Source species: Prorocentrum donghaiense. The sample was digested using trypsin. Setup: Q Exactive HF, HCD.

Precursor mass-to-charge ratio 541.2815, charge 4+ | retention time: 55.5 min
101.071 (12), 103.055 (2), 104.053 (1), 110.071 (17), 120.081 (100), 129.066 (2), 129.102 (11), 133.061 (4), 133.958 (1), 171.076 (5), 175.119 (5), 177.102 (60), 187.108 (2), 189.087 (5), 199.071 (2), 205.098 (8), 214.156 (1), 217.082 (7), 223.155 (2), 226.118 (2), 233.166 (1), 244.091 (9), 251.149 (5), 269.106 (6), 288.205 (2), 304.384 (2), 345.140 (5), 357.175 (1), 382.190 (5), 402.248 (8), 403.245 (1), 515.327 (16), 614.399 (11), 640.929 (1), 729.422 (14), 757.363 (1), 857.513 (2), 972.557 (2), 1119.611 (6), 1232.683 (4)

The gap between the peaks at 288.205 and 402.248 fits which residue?
Subtraction gives 114.043, which matches the residue mass of asparagine (N) (114.043).

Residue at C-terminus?
Residue: arginine (R).

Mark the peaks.
175.12 y1, 288.21 y2, 402.25 y3, 515.33 y4, 614.40 y5, 729.42 y6, 857.51 y7, 972.56 y8, 1119.61 y9, 1232.68 y10, 205.10 b2, 177.10 a2, 189.09 int TD-CO, 199.07 int TD-H2O, 217.08 int TD, 223.16 int HL-CO, 244.09 int DQ, 251.15 int HL, 269.11 int MH, 345.14 int TDQ, 357.18 int DQL, 382.19 int LMH, 101.07 imm(Q), 104.05 imm(M), 110.07 imm(H), 120.08 imm(F)

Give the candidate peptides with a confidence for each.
{"GFTDQLMHLFDKDVLNLR": "99%"}

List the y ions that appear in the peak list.
y1, y2, y3, y4, y5, y6, y7, y8, y9 and y10.

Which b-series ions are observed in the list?
b2.